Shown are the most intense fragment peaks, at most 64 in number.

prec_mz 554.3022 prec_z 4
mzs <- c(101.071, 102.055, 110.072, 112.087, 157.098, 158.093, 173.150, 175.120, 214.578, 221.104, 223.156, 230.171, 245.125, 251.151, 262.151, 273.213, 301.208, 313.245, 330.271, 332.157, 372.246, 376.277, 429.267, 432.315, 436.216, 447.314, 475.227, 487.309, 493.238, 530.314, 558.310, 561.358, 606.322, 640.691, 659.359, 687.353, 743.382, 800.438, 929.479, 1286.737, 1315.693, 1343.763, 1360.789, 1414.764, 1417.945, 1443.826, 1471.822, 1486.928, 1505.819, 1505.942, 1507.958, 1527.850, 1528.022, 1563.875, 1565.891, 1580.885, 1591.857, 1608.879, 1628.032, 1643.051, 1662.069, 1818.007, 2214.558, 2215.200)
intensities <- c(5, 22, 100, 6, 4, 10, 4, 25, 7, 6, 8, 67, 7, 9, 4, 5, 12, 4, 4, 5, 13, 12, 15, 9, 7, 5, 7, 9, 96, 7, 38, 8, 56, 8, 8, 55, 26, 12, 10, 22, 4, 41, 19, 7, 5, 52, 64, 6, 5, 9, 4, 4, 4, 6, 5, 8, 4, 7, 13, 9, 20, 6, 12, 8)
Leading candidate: (tmt)-AAGEELEK(tmt)GQHLGSSSR [confident, 99%]
PTMs: a TMT 6/10/11-plex tag on the N-terminus and a TMT 6/10/11-plex tag on K8; Theoretical neutral mass: 2213.1806 Da; Precursor error: -0.4 ppm; Source protein: Mediator of RNA polymerase II transcription subunit 12 (MED12, Q93074); Organism: Homo sapiens; Precursor neutral mass: 2213.180 Da
Fragment ions:
- immonium Q, 101.071
- immonium E, 102.055
- immonium H, 110.072
- immonium R-NH3, 112.087
- y1-NH3, 158.093
- y1, 175.120
- internal HL-CO, 223.156
- cleaved tag, 230.171
- y2-NH3, 245.125
- internal HL, 251.151
- y2, 262.151
- a1, 273.213
- b1, 301.208
- y3-NH3, 332.157
- b2, 372.246
- b3, 429.267
- y4, 436.216
- y5-H2O, 475.227
- internal EK(tmt), 487.309
- y5, 493.238
- a4, 530.314
- b4, 558.310
- y6, 606.322
- a5, 659.359
- b5, 687.353
- y7, 743.382
- b6, 800.438
- b7, 929.479
- b8, 1286.737
- b9, 1343.763
- y11, 1414.764
- a10, 1443.826
- b10, 1471.822
- y12, 1527.850
- a11, 1580.885
- b11-NH3, 1591.857
- b11, 1608.879

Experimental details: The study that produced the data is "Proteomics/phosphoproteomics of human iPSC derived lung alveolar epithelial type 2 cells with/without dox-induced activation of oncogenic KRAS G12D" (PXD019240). The sample comes from Homo sapiens. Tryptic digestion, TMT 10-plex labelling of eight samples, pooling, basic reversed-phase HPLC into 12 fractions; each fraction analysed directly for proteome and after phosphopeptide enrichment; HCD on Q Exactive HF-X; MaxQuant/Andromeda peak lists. Sample conditions: strain: iPSC line with NKX2-1 GFP and SFTPC tdTomato reporters; material: iPSC-derived alveolar epithelial type 2 cells; genotype: doxycycline-inducible KRAS G12D in AAVS1; extract: whole proteome; tmt mix: doxycycline vs vehicle. For digestion, trypsin was used. Which instrument? Q Exactive HF-X. Fragment m/z values are singly charged equivalents where a charge could be assigned, and as recorded otherwise.